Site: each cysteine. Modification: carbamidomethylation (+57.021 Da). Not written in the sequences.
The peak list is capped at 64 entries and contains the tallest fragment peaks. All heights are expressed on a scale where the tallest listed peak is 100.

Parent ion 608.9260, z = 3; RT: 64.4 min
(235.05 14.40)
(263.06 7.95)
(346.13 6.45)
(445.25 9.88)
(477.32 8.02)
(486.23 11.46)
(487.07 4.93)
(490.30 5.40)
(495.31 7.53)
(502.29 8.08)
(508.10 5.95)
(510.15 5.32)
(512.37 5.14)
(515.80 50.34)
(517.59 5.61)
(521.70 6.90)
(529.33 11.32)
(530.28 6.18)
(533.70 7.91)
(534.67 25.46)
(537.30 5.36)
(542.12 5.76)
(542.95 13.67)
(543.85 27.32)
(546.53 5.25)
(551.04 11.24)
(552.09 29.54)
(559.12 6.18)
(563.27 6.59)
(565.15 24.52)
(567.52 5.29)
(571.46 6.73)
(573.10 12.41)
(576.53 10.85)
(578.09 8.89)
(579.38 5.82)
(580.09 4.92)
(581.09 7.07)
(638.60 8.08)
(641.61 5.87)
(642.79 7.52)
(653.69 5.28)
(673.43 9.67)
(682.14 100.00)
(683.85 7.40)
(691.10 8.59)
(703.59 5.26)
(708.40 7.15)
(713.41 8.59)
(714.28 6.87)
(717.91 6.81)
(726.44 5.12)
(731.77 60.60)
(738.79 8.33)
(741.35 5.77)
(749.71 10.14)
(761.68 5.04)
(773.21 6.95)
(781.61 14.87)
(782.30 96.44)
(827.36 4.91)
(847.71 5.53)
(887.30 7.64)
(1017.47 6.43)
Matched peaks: [(502.29, "y4"), (529.33, "y9^2"), (638.60, "y11^2"), (682.14, "y12^2"), (731.77, "y13^2"), (782.30, "y14^2"), (263.06, "b2"), (726.44, "b13^2"), (515.80, "y14-H2O^3"), (346.13, "b3-H2O"), (445.25, "b4-H2O"), (235.05, "a2")]
Rank 1: DFTVSSMHGDMDQAQR [0.99]
Matched intensity: 45%; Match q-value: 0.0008; Species: Schizosaccharomyces pombe; Precursor neutral mass: 1823.756 Da; Order not fixed by the main ion series: D1-F2, S6-M7, H8-D12, A14-R16

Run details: Sample from Schizosaccharomyces pombe OY26. Conditions of this sample: strain: oy26; material: whole cell lysate; extract: in-gel digest with AspN. Digestion: Asp-N. Setup: LTQ Orbitrap Elite, CID. The fragment scans are low resolution (about ±0.5 m/z).